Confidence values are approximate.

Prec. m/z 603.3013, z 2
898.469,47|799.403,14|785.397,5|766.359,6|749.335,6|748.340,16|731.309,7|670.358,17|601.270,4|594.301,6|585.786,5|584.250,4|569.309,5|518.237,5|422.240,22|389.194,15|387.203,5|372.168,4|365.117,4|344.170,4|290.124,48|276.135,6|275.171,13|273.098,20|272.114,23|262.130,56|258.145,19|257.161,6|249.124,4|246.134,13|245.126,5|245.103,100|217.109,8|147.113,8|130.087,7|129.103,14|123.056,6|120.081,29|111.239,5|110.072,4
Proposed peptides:
- (ac)-QHVETFFQK (confidence 0.99)
Molecular formula: C56H80N14O16 | Mass error: +0.3 ppm | Intensity explained: 50% | Organism: Homo sapiens | Precursor neutral mass: 1204.588 Da
Explained peaks:
898.469,47 [y7]|799.403,14 [y6]|785.397,5 [?]|766.359,6 [b6-18]|749.335,6 [?]|748.340,16 [?]|731.309,7 [?]|670.358,17 [y5]|601.270,4 [?]|594.301,6 [parent-18^2+]|585.786,5 [?]|584.250,4 [?]|569.309,5 [y4]|518.237,5 [b4-18]|422.240,22 [y3]|389.194,15 [b3-18]|387.203,5 [?]|372.168,4 [?]|365.117,4 [?]|344.170,4 [?]|290.124,48 [b2-18]|276.135,6 [internal FQ]|275.171,13 [y2]|273.098,20 [?]|272.114,23 [?]|262.130,56 [?]|258.145,19 [y2-17]|257.161,6 [y2-18]|249.124,4 [internal TF]|246.134,13 [?]|245.126,5 [?]|245.103,100 [?]|217.109,8 [?]|147.113,8 [y1]|130.087,7 [y1-17]|129.103,14 [y1-18]|123.056,6 [?]|120.081,29 [imm F]|111.239,5 [?]|110.072,4 [imm H]

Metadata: The sample comes from Homo sapiens. Proteins were cut into peptides with trypsin. The method of fragmentation was HCD.